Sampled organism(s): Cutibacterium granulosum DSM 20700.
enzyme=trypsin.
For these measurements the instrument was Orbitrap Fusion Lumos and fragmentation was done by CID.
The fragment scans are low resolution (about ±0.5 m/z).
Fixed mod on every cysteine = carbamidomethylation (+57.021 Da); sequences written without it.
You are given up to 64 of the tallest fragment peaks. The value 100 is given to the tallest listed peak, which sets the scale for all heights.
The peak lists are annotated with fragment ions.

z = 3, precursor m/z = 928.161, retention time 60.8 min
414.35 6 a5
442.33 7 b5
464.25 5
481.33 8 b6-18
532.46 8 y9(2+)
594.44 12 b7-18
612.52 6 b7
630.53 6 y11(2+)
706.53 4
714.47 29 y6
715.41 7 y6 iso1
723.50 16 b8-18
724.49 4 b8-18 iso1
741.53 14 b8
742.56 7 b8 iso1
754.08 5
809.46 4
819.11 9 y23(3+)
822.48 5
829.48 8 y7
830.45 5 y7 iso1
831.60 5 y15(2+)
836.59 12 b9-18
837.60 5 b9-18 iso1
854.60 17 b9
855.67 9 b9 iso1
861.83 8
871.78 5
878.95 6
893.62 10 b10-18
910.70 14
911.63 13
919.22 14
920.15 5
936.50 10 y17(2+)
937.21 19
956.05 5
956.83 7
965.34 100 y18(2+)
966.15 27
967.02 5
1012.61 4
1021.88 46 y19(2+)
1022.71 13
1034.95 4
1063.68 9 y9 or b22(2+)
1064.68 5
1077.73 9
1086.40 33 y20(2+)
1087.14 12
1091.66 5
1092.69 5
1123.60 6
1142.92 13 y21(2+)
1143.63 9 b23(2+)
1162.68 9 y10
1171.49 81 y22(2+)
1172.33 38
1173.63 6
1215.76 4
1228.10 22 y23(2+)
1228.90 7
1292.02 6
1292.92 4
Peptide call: SLGAIGLEIGPISDVTPVPHN(+0.98)GCRPPK
Confidence in the match: strong, 95%
Also possible: none in contention
Modified residues: deamidation on N21; Molecular formula: C122H200N34O38S; Intensity explained: 66%; Backbone bonds with an ion: 14 of 26; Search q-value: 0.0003; Neutral mass: 2781.461 Da